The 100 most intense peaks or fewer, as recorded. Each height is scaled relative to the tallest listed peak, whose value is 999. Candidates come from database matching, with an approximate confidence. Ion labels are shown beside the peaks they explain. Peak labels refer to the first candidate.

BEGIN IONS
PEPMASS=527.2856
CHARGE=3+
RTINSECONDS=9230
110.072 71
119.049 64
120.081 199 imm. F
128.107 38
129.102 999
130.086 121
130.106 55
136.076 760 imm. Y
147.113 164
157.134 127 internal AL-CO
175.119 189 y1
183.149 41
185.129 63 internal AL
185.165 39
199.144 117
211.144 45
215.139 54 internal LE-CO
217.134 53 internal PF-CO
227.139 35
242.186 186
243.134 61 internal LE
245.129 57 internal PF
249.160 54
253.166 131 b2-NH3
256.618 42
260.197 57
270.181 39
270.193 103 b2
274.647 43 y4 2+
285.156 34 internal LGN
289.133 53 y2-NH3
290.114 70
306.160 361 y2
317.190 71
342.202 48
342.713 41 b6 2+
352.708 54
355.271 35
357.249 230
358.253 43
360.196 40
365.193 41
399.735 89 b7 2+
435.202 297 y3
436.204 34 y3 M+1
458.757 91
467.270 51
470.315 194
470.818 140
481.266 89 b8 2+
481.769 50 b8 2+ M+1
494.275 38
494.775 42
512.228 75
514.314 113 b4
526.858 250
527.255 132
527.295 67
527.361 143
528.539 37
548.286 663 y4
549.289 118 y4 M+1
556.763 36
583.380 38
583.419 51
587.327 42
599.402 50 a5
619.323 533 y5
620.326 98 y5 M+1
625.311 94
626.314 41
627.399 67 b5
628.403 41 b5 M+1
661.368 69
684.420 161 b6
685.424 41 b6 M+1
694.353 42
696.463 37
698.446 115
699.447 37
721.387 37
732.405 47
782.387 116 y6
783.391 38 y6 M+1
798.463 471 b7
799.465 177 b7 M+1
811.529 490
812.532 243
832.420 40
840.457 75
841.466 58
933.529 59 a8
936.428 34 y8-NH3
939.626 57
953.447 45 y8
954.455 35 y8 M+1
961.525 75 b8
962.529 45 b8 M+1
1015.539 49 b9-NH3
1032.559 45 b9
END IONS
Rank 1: IRPFLGNYALEMR (99%)
PTMs: none
Molecular formula: C72H114N20O18S
Matched intensity: 51%
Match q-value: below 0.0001
Protein match: C11.1, isoform A (c11.1, Q9W350)
Neutral mass: 1578.835 Da
Stretches of unproven order: I1-R2, P3-F4

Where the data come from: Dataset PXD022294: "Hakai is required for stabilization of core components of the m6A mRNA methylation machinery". The sample was sourced from Drosophila melanogaster. Recorded for this sample: strain: S2R+; material: cells; genotype: control knockdown (lacZ dsRNA). The peptides result from digestion with trypsin. How were the spectra acquired? On Q Exactive Plus, using HCD.